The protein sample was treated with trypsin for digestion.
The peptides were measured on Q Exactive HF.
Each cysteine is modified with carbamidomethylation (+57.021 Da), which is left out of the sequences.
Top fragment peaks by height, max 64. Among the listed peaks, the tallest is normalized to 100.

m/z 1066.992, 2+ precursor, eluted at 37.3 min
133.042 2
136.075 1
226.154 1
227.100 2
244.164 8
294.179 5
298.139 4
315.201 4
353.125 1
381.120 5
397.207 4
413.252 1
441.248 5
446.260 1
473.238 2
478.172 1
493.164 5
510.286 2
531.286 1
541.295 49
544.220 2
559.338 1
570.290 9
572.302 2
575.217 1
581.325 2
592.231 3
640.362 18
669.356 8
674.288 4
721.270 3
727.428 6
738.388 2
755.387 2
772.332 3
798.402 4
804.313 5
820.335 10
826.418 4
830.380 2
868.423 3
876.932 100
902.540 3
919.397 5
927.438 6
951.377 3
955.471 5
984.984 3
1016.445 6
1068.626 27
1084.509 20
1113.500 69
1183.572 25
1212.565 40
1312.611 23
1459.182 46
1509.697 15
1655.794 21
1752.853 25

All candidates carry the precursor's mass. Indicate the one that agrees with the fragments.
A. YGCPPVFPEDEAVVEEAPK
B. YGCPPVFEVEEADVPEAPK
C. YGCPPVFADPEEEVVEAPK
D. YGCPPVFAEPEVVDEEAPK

Answer: B

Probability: 99%
Identified fragments: 133.042 imm C(cam) | 136.075 imm Y | 226.154 y2-H2O | 227.100 internal PE | 244.164 y2 | 294.179 internal PPV | 298.139 internal PEA | 315.201 y3 | 353.125 a3 | 381.120 b3 | 397.207 internal VPEA | 441.248 internal PPVF | 473.238 internal PVFE | 478.172 b4 | 541.295 y5 | 570.290 internal PPVFE | 572.302 internal PVFEV | 575.217 b5 | 640.362 y6 | 669.356 internal PPVFEV | 674.288 b6 | 755.387 y7 | 826.418 y8 | 868.423 y16-NH3++ | 876.932 y16++ | 955.471 y9 | 1084.509 y10 | 1183.572 y11 | 1312.611 y12 | 1655.794 y15 | 1752.853 y16